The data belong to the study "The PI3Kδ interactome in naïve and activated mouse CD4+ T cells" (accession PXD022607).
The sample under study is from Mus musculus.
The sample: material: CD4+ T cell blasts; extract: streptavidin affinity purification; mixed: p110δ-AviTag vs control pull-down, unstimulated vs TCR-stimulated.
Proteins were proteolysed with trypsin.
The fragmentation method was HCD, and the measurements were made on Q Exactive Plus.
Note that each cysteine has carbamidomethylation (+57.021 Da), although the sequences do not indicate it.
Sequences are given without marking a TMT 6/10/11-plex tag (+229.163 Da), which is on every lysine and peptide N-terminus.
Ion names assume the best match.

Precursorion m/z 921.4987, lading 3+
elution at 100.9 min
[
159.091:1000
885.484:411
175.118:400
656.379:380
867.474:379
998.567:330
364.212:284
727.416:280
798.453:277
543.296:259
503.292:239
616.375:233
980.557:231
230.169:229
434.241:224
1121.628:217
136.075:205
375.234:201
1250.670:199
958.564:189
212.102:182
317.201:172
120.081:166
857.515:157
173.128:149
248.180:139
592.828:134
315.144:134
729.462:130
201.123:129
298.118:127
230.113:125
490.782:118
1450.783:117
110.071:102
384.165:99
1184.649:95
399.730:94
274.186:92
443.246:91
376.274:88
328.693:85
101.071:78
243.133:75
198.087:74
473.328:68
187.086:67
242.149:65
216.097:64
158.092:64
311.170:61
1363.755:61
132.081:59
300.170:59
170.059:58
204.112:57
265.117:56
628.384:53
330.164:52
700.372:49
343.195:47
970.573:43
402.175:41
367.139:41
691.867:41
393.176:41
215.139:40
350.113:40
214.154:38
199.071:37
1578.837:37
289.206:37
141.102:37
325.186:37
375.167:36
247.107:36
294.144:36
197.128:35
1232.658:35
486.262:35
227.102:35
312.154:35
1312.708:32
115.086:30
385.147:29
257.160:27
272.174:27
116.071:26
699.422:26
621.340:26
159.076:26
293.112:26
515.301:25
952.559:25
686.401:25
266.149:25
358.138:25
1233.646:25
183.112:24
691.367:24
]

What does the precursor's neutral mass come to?
2761.474 Da [(m/z − 1.00728) × 3].

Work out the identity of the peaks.
* 159.091 = immonium W
* 885.484 = b7+
* 175.118 = y1+
* 656.379 = b4+
* 867.474 = b7-H2O+
* 998.567 = b8+
* 727.416 = b5+
* 798.453 = b6+
* 543.296 = b3+
* 503.292 = y4+
* 616.375 = y5+
* 980.557 = b8-H2O+
* 230.169 = intact tag
* 1121.628 = y9+
* 136.075 = immonium Y
* 375.234 = y3+
* 1250.670 = y10+
* 958.564 = y8+
* 212.102 = int. TQ-H2O
* 317.201 = b1+
* 857.515 = y7+
* 173.128 = int. SL-CO
* 315.144 = int. WQ
* 729.462 = y6+
* 201.123 = int. SL
* 230.113 = int. TQ
* 1450.783 = y12+
* 384.165 = int. WQS-H2O
* 1184.649 = b9+
* 274.186 = y2+
* 101.071 = immonium Q
* 243.133 = int. EI
* 198.087 = int. QS-H2O
* 242.149 = int. QI
* 216.097 = int. QS
* 158.092 = y1-NH3+
* 1363.755 = y11+
* 300.170 = int. LW
* 265.117 = int. YT
* 628.384 = a4+
* 330.164 = int. SLE
* 343.195 = int. TQI
* 970.573 = a8+
* 402.175 = int. WQS
* 393.176 = int. YTQ
* 215.139 = int. EI-CO
* 214.154 = int. QI-CO
* 1578.837 = y13+
* 289.206 = a1+
* 325.186 = int. TQI-H2O
* 375.167 = int. YTQ-H2O
* 247.107 = int. YT-H2O
* 1232.658 = y10-H2O+
* 486.262 = y4-NH3+
* 227.102 = int. PE
* 312.154 = int. SLE-H2O
* 1312.708 = b10+
* 257.160 = y2-NH3+
* 272.174 = int. LW-CO
* 699.422 = a5+
* 159.076 = int. AS
* 293.112 = int. EY
* 515.301 = a3+
* 1233.646 = y10-NH3+
* 183.112 = int. SL-H2O

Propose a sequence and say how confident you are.
SPEIAASLWQSLEYTQILQTVR
P(correct): 99%

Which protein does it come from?
MKIAA0225 protein (Nup205, Q6ZQG1), residues 715 to 736.

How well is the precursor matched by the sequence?
Taking 921.5024 as the calculated m/z, the error equals -4.0 ppm.

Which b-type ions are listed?
b1, b3, b4, b5, b6, b7, b8, b9 and b10.

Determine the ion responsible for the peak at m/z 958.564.
The peak at m/z 958.564 is assigned to y8+, which represents the last 8 residues (TQILQTVR), charge 1+.